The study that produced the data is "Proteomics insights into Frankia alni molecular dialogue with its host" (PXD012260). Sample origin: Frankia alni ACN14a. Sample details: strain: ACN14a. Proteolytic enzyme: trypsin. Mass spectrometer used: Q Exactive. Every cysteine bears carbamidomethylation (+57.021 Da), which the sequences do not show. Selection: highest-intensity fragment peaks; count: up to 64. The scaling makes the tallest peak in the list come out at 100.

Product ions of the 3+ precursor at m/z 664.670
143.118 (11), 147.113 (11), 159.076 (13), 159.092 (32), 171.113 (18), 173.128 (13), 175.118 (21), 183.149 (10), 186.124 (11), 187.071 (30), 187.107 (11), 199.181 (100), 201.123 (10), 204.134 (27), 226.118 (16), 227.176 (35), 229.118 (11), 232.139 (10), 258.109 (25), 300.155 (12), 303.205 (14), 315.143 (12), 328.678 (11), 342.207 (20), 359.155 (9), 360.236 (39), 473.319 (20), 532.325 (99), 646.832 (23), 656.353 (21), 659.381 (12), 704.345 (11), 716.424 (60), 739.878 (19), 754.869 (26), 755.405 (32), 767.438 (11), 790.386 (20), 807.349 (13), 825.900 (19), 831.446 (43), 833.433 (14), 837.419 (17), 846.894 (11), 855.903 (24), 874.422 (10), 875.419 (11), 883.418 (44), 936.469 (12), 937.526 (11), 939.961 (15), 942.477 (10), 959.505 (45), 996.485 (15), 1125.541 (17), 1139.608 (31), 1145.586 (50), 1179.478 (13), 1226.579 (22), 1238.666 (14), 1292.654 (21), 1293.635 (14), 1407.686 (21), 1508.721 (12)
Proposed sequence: ILDAATDFWQDGWIGRK, near certain
Modifications: none | Theoretical neutral mass: 1990.9901 Da | Explained intensity: 59% | From protein: S-adenosylmethionine transferase (FRAAL0300, Q0RTX0) | Location: 173-189 | Precursor neutral mass: 1990.988 Da | Stretches of unproven order: G12-W13, G15-R16
Fragment matches: [(199.181, "a(2)"), (716.424, "y(6)"), (1145.586, "y(9)"), (959.505, "y(8)"), (883.418, "y(15)++"), (831.446, "y(7)"), (360.236, "y(3)"), (227.176, "b(2)"), (159.092, "imm W"), (187.071, "internal DA"), (754.869, "y(12)++"), (258.109, "internal DAA"), (646.832, "y(10)++"), (1292.654, "y(10)"), (1407.686, "y(11)"), (790.386, "y(13)++"), (342.207, "b(3)"), (473.319, "y(4)"), (825.900, "y(14)++"), (171.113, "internal IG"), (939.961, "y(16)++"), (159.076, "internal DA-CO"), (300.155, "internal LDA"), (1508.721, "y(12)"), (315.143, "internal WQ"), (704.345, "y(11)++"), (147.113, "y(1)"), (229.118, "internal LD"), (143.118, "internal IG-CO"), (942.477, "y(8)-NH3"), (874.422, "y(15)-H2O++"), (201.123, "internal LD-CO"), (359.155, "internal DAAT")]
Probable second peptide in the scan: KNVWQVVSDGLDHIVVGK, 3+, precursor 665.03. Ions: y(2) 204.134, y(3) 303.205, b(5) 656.353, y(7) 767.438, y(11) 1139.608